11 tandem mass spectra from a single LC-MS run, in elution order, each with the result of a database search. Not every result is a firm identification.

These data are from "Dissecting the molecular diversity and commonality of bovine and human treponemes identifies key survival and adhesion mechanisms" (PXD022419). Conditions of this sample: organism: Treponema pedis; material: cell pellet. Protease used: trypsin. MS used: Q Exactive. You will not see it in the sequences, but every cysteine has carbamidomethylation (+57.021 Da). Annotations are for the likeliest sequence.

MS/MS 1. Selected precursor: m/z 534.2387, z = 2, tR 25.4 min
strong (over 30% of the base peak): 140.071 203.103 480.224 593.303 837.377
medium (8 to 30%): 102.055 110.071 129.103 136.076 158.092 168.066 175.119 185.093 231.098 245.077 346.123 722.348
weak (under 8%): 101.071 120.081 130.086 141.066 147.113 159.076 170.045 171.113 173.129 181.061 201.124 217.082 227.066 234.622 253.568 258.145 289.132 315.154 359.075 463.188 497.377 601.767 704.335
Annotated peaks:
- 175.119: y1
- 480.224: y4
- 593.303: y5
- 722.348: y6
- 837.377: y7
- 231.098: b2
- 346.123: b3
- 158.092: y1-NH3
- 289.132: y2-NH3
- 704.335: y6-H2O
- 203.103: a2
- 173.129: int(IS-CO)
- 201.124: int(IS)
- 217.082: int(ED-CO)
- 227.066: int(ED-H2O)
- 245.077: int(ED)
- 102.055: imm. E
Leading candidate: TEDEISSMR (99%)
Monoisotopic mass: 1066.4601 Da; Bond coverage: 5 of 8; Measured neutral mass: 1066.463 Da

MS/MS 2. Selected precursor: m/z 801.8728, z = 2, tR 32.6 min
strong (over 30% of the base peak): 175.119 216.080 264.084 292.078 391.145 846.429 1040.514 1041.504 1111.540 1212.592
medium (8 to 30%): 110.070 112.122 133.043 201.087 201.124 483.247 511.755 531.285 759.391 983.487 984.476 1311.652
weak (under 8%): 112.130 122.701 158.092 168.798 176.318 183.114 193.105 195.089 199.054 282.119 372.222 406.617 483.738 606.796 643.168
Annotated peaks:
- 175.119: y1
- 531.285: y4
- 759.391: y6
- 846.429: y7
- 983.487: y8
- 1040.514: y9
- 1111.540: y10
- 1212.592: y11
- 606.796: y11 2+
- 1311.652: y12
- 292.078: b2
- 391.145: b3
- 158.092: y1-NH3
- 483.247: y8-H2O 2+
- 483.738: y8-NH3 2+
- 511.755: y9-H2O 2+
- 133.043: a1
- 264.084: a2
- 195.089: int(GH)
- 201.124: int(VT)
- 282.119: int(GHS)
- 110.070: imm. H
Leading candidate: CMVTAGHSVEQLDR (99%)
Monoisotopic mass: 1601.7290 Da; Bond coverage: 9 of 13; Measured neutral mass: 1601.731 Da

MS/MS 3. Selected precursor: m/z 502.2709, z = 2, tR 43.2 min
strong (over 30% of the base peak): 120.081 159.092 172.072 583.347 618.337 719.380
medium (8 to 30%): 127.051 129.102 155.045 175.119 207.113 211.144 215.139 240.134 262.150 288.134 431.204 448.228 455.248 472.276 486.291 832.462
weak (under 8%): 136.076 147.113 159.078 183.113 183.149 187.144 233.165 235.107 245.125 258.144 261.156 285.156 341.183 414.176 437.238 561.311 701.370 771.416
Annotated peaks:
- 175.119: y1
- 262.150: y2
- 448.228: y3
- 561.311: y4
- 618.337: y5
- 719.380: y6
- 832.462: y7
- 172.072: b2
- 285.156: b3
- 245.125: y2-NH3
- 431.204: y3-NH3
- 701.370: y6-H2O
- 155.045: b2-NH3
- 159.078: int(TG)
- 187.144: int(LT-CO)
- 215.139: int(LT)
- 159.092: imm. W
Leading candidate: GNLTGLWSR (99%)
Monoisotopic mass: 1002.5247 Da; Bond coverage: 7 of 8; Measured neutral mass: 1002.527 Da

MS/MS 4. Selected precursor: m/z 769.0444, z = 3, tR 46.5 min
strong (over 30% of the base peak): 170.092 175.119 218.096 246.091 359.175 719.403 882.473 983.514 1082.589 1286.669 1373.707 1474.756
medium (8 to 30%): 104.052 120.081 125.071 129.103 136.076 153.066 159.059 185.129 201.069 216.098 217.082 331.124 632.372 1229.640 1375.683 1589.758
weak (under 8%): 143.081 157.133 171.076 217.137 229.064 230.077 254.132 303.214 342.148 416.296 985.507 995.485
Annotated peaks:
- 175.119: y1
- 303.214: y2
- 416.296: y3
- 632.372: y5
- 719.403: y6
- 882.473: y7
- 983.514: y8
- 1082.589: y9
- 1229.640: y10
- 1286.669: y11
- 1373.707: y12
- 1474.756: y13
- 246.091: b2
- 359.175: b3
- 229.064: b2-NH3
- 342.148: b3-NH3
- 218.096: a2
- 143.081: int(AA)
- 157.133: int(IA-CO)
- 185.129: int(IA)
- 216.098: int(TN)
- 217.082: int(DT)
- 230.077: int(ND)
- 331.124: int(TND)
- 104.052: imm. M
- 120.081: imm. F
- 136.076: imm. Y
Leading candidate: NMIAATNDTSGFVTYSSELKR (99%)
Monoisotopic mass: 2304.1056 Da; Bond coverage: 14 of 20; Measured neutral mass: 2304.111 Da

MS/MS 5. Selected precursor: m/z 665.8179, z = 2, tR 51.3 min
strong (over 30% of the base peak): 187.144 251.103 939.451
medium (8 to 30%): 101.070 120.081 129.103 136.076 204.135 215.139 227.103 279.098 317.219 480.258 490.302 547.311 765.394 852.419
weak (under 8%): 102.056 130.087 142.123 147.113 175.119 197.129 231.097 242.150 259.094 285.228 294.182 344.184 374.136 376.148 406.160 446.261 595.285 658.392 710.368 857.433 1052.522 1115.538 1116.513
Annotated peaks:
- 175.119: y1
- 480.258: y4
- 595.285: y5
- 765.394: y7
- 852.419: y8
- 939.451: y9
- 1052.522: y10
- 279.098: b2
- 251.103: a2
- 136.076: imm. Y
Leading candidate: DYLSSGLDAYAR (99%)
Monoisotopic mass: 1329.6201 Da; Bond coverage: 7 of 11; Measured neutral mass: 1329.621 Da
Apparently also in the isolation window: TIEEFYTELGK, charge 2, m/z 665.33; its peaks: y1 147.113, y2 204.135, b2 215.139, y3 317.219, b3 344.184, y4 446.261, y5 547.311

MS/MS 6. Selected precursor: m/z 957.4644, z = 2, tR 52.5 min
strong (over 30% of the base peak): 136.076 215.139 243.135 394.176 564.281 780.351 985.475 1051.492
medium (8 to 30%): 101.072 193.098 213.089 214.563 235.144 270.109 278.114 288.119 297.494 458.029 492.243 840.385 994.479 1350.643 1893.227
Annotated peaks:
- 394.176: y3
- 564.281: y5
- 780.351: y7
- 994.479: y9
- 243.135: b2
- 1350.643: b13
- 215.139: a2
- 270.109: int(ETG-H2O)
- 278.114: int(GYG)
- 288.119: int(ETG)
- 136.076: imm. Y
Leading candidate: IETGYGLEGTLTDAVCSK (90%)
Monoisotopic mass: 1912.9088 Da; Bond coverage: 5 of 17; Measured neutral mass: 1912.914 Da

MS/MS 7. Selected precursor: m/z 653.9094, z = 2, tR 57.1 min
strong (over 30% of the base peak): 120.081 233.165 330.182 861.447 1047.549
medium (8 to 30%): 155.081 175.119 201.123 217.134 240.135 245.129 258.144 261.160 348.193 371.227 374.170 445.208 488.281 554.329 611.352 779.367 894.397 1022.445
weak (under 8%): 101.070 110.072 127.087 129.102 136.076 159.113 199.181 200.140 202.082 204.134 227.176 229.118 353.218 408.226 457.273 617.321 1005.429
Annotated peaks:
- 204.134: y2
- 457.273: y5
- 554.329: y6
- 611.352: y7
- 258.144: b3
- 371.227: b4
- 129.102: y1-H2O
- 240.135: b3-H2O
- 353.218: b4-H2O
Leading candidate: GSIILLVGPPGVGK (80%); else GSILLLVGPPGVGK (10%)
These differ only by I and L, which have the same mass.
Measured neutral mass: 1305.804 Da

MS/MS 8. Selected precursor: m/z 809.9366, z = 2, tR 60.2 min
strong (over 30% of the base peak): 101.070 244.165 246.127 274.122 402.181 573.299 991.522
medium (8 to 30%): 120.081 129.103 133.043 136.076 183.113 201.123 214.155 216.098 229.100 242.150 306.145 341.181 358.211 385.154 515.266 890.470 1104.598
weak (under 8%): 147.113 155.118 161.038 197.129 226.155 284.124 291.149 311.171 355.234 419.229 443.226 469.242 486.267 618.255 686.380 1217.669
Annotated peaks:
- 147.113: y1
- 244.165: y2
- 358.211: y3
- 486.267: y4
- 573.299: y5
- 686.380: y6
- 890.470: y8
- 991.522: y9
- 1104.598: y10
- 274.122: b2
- 402.181: b3
- 515.266: b4
- 129.103: y1-H2O
- 226.155: y2-H2O
- 341.181: y3-NH3
- 469.242: y4-NH3
- 385.154: b3-NH3
- 133.043: a1
- 246.127: a2
- 183.113: int(IS-H2O)
- 201.123: int(IS)
- 214.155: int(LQ-CO)
- 216.098: int(SQ)
- 242.150: int(LQ)
- 306.145: int(TGF)
- 355.234: int(LQL)
- 419.229: int(LTGF)
- 443.226: int(ISQN)
- 101.070: imm. Q
- 120.081: imm. F
Leading candidate: CLQLLTGFISQNPK (99%)
Monoisotopic mass: 1617.8549 Da; Bond coverage: 11 of 13; Measured neutral mass: 1617.859 Da

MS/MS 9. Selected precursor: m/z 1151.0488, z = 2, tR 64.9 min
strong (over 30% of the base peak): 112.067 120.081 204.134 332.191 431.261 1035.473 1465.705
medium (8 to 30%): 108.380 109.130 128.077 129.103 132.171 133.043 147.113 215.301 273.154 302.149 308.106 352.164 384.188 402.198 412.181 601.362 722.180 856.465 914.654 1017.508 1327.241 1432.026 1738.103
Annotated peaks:
- 147.113: y1
- 204.134: y2
- 332.191: y4
- 431.261: y5
- 601.362: y7
- 1017.508: y11
- 1465.705: y15
- 129.103: y1-H2O
- 412.181: b5-H2O
- 302.149: int(FPG)
- 308.106: int(CF)
- 352.164: int(GFF)
- 120.081: imm. F
- 133.043: imm. C(cam)
Leading candidate: VEGSGVCFPGFFTGEEAVVGAGK (90%)
Monoisotopic mass: 2300.0783 Da; Bond coverage: 7 of 22; Measured neutral mass: 2300.083 Da

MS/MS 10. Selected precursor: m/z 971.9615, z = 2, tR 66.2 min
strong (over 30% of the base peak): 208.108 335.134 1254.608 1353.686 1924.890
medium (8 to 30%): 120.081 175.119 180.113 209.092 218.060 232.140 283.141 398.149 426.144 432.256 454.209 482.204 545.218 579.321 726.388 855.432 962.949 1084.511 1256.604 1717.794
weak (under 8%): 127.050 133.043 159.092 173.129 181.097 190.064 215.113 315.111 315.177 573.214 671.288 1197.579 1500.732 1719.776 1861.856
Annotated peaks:
- 175.119: y1
- 232.140: y2
- 432.256: y4
- 579.321: y5
- 726.388: y6
- 855.432: y7
- 1084.511: y9
- 1197.579: y10
- 1254.608: y11
- 1353.686: y12
- 1500.732: y13
- 1717.794: y15
- 283.141: b3
- 215.113: y2-NH3
- 208.108: b2-H2O
- 209.092: b2-NH3
- 426.144: b4-NH3
- 573.214: b5-NH3
- 671.288: b6-H2O
- 962.949: parent-H2O 2+
- 190.064: int(GC-CO)
- 218.060: int(GC)
- 315.111: int(PGC)
- 120.081: imm. F
- 133.043: imm. C(cam)
Leading candidate: QPGCFVGLNDEFFSIGR (99%)
Monoisotopic mass: 1941.9043 Da; Bond coverage: 13 of 16; Measured neutral mass: 1941.908 Da

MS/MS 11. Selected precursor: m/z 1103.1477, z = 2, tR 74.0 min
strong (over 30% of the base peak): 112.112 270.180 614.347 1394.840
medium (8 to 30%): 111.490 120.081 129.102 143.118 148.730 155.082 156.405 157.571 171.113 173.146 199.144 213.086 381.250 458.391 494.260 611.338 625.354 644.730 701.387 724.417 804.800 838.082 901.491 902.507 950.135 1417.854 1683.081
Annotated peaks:
- 614.347: y6
- 701.387: y7
- 901.491: y9
- 1394.840: y14
- 171.113: b2
- 270.180: b3
- 129.102: y1-H2O
- 143.118: a2
- 155.082: int(PG)
- 199.144: int(VV)
- 381.250: int(IPGL)
Leading candidate: AVVVGQSGIPGLLISLSPELGAK (90%)
Monoisotopic mass: 2204.2780 Da; Bond coverage: 6 of 22; Measured neutral mass: 2204.281 Da